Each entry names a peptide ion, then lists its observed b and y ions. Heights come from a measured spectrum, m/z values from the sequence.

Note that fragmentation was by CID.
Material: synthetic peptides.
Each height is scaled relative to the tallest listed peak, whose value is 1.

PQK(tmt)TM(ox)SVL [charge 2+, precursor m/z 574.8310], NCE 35
BEGIN PEAKS
1051.6019;0.020 [y7]
923.5433;0.230 [y6]
918.4916;0.010 [b6]
831.4596;0.060 [b5]
684.4242;0.200 [b4]
583.3765;0.470 [b3]
566.2854;0.740 [y5]
526.3046;0.080 [y7++]
509.2837;1.000 [b7++]
465.2378;0.050 [y4]
462.2753;0.050 [y6++]
459.7495;0.490 [b6++]
416.2334;0.470 [b5++]
342.7157;0.150 [b4++]
318.2024;0.050 [y3]
231.1703;0.040 [y2]
226.1186;0.140 [b2]
END PEAKS

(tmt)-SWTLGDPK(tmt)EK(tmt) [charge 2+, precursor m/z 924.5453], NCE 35
BEGIN PEAKS
1531.8884;0.020 [y9]
1472.8149;0.030 [b9]
1345.8091;0.050 [y8]
1343.7723;0.010 [b8]
1244.7615;0.030 [y7]
1131.6774;0.040 [y6]
1074.6559;0.010 [y5]
959.6290;1.000 [y4]
889.4617;0.960 [b6]
862.5762;0.030 [y3]
774.4348;0.070 [b5]
766.4479;0.030 [y9++]
736.9111;0.040 [b9++]
717.4133;0.060 [b4]
673.4082;0.020 [y8++]
672.3898;0.020 [b8++]
622.8843;0.010 [y7++]
604.3292;0.060 [b3]
503.2816;0.020 [b2]
376.2757;0.030 [y1]
317.2022;0.020 [b1]
END PEAKS

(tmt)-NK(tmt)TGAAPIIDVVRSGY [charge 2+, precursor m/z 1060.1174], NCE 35
BEGIN PEAKS
1776.0217;0.020 [y15]
1637.9990;0.030 [b12]
1538.9307;0.020 [b11]
1439.8622;0.960 [b10]
1418.7638;0.090 [y14]
1324.8353;0.090 [b9]
1317.7162;0.140 [y13]
1260.6947;0.050 [y12]
1211.7512;0.080 [b8]
1189.6576;0.100 [y11]
1118.6205;0.240 [y10]
1021.5677;0.020 [y9]
1001.6144;0.280 [b6]
969.5804;0.600 [b15++]
941.0698;0.050 [b14++]
930.5773;0.210 [b5]
908.4836;0.040 [y8]
897.5537;0.210 [b13++]
888.5145;0.110 [y15++]
859.5402;0.050 [b4]
819.5032;0.080 [b12++]
802.5187;0.070 [b3]
795.3995;0.090 [y7]
769.9689;0.120 [b11++]
720.4348;0.320 [b10++]
701.4710;0.110 [b2]
680.3726;1.000 [y6]
662.9213;0.060 [b9++]
606.3793;0.090 [b8++]
581.3042;0.010 [y5]
482.2358;0.040 [y4]
344.2131;0.020 [b1]
END PEAKS

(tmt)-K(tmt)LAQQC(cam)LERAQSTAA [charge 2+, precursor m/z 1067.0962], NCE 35
BEGIN PEAKS
1785.0205;0.028 [b11]
1656.9619;0.042 [b10]
1585.9248;0.056 [b9]
1546.7642;0.653 [y14]
1433.6802;0.569 [y13]
1429.8237;0.639 [b8]
1362.6431;0.292 [y12]
1300.7811;0.167 [b7]
1234.5845;0.222 [y11]
1187.6971;0.181 [b6]
1106.5259;0.236 [y10]
1027.6664;0.333 [b5]
1022.5723;1.000 [b14++]
987.0538;0.653 [b13++]
946.4952;0.181 [y9]
936.5299;0.472 [b12++]
899.6078;0.486 [b4]
893.0139;0.986 [b11++]
833.4112;0.111 [y8]
828.9846;0.431 [b10++]
793.4661;0.639 [b9++]
771.5493;0.375 [b3]
717.3437;0.028 [y13++]
715.4155;0.306 [b8++]
704.3686;0.750 [y7]
700.5121;0.389 [b2]
681.8251;0.014 [y12++]
650.8942;0.097 [b7++]
587.4281;0.903 [b1]
553.7666;0.014 [y10++]
END PEAKS

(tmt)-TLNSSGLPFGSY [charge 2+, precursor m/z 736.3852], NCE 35
BEGIN PEAKS
1203.6571;0.020 [b10]
1146.6356;0.080 [b9]
914.4254;0.010 [y9]
902.5145;1.000 [b7]
827.3934;0.020 [y8]
789.4304;0.020 [b6]
683.3399;0.030 [y6]
645.3769;0.340 [b4]
570.2559;0.830 [y5]
558.3448;0.020 [b3]
444.3019;0.010 [b2]
326.1347;0.030 [y3]
END PEAKS